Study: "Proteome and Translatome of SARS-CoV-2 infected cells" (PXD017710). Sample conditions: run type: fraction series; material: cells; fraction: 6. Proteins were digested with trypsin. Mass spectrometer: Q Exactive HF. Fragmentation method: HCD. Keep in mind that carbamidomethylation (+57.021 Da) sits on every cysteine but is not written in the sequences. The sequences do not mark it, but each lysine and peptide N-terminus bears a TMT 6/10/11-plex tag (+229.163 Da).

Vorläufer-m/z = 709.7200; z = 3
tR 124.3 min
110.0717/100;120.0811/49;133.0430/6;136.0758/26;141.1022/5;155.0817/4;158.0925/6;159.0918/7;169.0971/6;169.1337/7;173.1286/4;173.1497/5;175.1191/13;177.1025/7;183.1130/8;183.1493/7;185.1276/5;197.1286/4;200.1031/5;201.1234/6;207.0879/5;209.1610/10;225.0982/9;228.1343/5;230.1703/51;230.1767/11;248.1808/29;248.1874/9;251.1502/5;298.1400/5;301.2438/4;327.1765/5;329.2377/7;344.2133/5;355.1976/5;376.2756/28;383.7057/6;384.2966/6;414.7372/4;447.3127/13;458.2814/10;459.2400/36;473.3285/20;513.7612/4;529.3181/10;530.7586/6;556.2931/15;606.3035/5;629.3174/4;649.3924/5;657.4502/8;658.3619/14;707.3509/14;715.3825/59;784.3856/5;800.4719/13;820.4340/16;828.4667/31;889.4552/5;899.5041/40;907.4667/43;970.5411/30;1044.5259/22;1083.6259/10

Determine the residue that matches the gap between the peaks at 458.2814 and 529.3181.
The gap comes to 71.0367. The residue that fits is alanine (A), residue mass 71.0371.

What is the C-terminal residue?
R = arginine.

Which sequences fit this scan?
VEAEGLAALHSLTACLSR
Confidence: 0.99

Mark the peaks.
110.0717,H immonium
133.0430,C(cam) immonium
158.0925,y1-NH3+
173.1286,int(SL-CO)
175.1191,y1+
183.1130,int(SL-H2O)
185.1276,int(LA)
201.1234,int(SL)
207.0879,int(HS-H2O)
225.0982,int(HS)
230.1703,whole tag
251.1502,int(LH)
301.2438,a1+
329.2377,b1+
458.2814,b2+
513.7612,y9-H2O++
529.3181,b3+
606.3035,y5+
658.3619,b4+
707.3509,y6+
715.3825,b5+
800.4719,a6+
820.4340,y7+
828.4667,b6+
889.4552,y8-H2O+
899.5041,b7+
907.4667,y8+
970.5411,b8+
1044.5259,y9+
1083.6259,b9+

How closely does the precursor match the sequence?
From the calculated m/z, 709.7192, an error of +1.2 ppm follows.

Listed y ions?
y1, y5, y6, y7, y8 and y9.

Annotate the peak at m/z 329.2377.
m/z: 329.2377 | Ion: b1+ | Description: the first residue (V), charge 1+